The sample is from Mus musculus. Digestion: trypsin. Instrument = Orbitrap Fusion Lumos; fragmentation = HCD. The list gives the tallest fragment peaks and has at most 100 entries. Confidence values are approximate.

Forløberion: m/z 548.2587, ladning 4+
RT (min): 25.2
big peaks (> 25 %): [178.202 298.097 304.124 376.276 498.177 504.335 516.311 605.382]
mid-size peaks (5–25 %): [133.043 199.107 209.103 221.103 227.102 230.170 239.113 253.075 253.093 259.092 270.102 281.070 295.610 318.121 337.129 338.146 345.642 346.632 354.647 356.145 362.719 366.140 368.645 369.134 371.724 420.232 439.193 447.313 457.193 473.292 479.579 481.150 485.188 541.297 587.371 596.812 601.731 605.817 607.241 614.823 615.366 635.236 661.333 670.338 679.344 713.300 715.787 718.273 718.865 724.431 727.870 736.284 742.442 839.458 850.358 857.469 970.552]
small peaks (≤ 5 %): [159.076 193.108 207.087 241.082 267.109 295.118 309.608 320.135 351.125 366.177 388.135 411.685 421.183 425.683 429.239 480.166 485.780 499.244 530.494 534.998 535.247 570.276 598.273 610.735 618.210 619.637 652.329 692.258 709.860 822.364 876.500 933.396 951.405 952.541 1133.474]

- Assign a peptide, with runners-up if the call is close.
  C(cam)HAEHTPEEEIDHTGAK(tmt)
Posterior probability: 99%

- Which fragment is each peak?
  a1: 133.043
int(TG): 159.076
int(TP): 199.107
int(HA): 209.103
int(HT-18): 221.103
int(PE): 227.102
tag ion: 230.170
int(HT): 239.113
int(EE-18): 241.082
int(DH): 253.093
int(EE): 259.092
int(EH): 267.109
a2: 270.102
b2: 298.097
b5^2: 318.121
int(HAE-18): 320.135
int(HAE): 338.146
b3-18: 351.125
int(PEE): 356.145
y5-18^2: 362.719
int(IDH): 366.177
b6^2: 368.645
b3: 369.134
y5^2: 371.724
y1: 376.276
int(EEE): 388.135
y6-18^2: 420.232
y6^2: 429.239
int(AEHT): 439.193
y2: 447.313
int(TPEE): 457.193
b4-18: 480.166
int(PEEE): 485.188
y7^2: 485.780
b4: 498.177
y3: 504.335
y8-18^2: 541.297
y4-18: 587.371
int(PEEEI): 598.273
b10-18^2: 601.731
y4: 605.382
y9-18^2: 605.817
a5: 607.241
b10^2: 610.735
y9^2: 614.823
b5: 635.236
y10-18^2: 670.338
y10^2: 679.344
int(PEEEID): 713.300
b12-18^2: 715.787
b6-18: 718.273
y11-18^2: 718.865
y5-18: 724.431
y11^2: 727.870
b6: 736.284
y5: 742.442
y6-18: 839.458
y6: 857.469
y7-18: 952.541
y7: 970.552